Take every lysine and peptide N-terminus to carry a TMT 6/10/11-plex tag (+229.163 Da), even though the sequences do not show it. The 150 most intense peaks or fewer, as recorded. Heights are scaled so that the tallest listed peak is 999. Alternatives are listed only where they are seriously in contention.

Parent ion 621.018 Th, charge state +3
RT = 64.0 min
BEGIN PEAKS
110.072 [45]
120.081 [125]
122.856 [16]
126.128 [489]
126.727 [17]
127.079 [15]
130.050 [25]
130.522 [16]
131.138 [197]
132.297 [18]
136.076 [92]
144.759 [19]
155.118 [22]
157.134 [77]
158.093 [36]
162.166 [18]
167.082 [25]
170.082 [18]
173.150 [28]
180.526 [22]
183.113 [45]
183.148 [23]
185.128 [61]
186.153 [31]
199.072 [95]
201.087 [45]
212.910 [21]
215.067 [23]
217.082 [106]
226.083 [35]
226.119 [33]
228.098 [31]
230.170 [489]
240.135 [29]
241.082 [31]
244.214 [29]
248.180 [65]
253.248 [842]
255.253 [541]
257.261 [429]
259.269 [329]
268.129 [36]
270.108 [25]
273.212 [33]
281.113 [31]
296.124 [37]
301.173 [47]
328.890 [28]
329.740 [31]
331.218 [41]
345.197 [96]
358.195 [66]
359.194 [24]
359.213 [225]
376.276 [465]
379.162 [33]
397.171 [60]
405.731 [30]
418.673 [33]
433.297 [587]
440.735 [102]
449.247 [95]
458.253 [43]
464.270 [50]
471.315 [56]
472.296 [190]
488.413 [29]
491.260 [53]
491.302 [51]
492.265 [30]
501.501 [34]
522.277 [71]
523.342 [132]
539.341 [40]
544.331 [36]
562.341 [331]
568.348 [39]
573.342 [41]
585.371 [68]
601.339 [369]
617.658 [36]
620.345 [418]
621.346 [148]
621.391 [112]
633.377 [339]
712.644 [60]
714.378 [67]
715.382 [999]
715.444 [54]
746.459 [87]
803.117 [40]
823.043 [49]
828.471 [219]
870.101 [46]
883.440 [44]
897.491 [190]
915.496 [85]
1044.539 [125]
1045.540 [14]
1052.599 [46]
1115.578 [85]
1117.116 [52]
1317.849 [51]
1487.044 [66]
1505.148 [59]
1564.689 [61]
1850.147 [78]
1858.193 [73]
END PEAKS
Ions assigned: 126.13 (tag reporter) | 131.14 (tag reporter) | 157.13 (int AL-28) | 185.13 (int AL) | 199.07 (int SE-18) | 201.09 (int EA) | 217.08 (int SE) | 230.17 (tag ion) | 331.22 (a1) | 359.21 (b1) | 376.28 (y1) | 433.30 (y2) | 472.30 (b2) | 544.33 (y3-18) | 562.34 (y3) | 573.34 (a3) | 601.34 (b3) | 633.38 (y4) | 715.38 (b4) | 746.46 (y5) | 828.47 (b5) | 897.49 (b6-18) | 915.50 (b6) | 1044.54 (b7) | 1045.54 (b7+i) | 1115.58 (b8)
Peptide call: EIENLSEALAEGK (high)
Elemental formula: C75[13C]8H139N17[15N]2O28; Monoisotopic mass: 1860.0246 Da; Backbone bonds with an ion: 12 of 12; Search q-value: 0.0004; Source protein: Uncharacterized protein (KIW84_066404, A0A9D4WJV5); Protein's organism: Pisum sativum; Residues whose order the peaks leave open: none

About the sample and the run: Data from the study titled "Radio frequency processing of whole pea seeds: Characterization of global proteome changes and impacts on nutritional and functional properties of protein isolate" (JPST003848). Species: Lathyrus oleraceus subsp. oleraceus. Experimental condition: material: seed protein isolate. Protein digestion was performed with trypsin. Spectra from Q Exactive.